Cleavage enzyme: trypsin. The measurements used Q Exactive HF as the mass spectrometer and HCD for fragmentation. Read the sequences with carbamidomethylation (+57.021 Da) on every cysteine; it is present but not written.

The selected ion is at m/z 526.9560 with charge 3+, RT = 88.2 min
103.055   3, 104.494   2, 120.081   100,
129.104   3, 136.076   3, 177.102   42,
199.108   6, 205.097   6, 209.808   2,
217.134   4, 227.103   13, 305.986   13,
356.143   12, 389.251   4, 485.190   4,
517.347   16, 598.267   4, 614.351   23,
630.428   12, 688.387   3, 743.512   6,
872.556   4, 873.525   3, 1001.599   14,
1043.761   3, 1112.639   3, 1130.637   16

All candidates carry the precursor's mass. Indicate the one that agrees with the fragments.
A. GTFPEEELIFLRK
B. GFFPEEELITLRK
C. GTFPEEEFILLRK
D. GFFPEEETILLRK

B
Matched b and y ions: 0 for A, 8 for B, 0 for C and 6 for D.

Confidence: 0.99
Ion assignments: {"imm F": 120.081, "a2": 177.102, "y10^2": 614.351, "y9": 1130.637, "y4": 517.347, "y8": 1001.599, "PE internal": 227.103, "y5": 630.428, "PEE internal": 356.143, "PE-CO internal": 199.108, "y6": 743.512, "b2": 205.097, "PEEEL internal": 598.267, "y7": 872.556, "PEEE internal": 485.190, "y1-H2O": 129.104, "y9-H2O": 1112.639}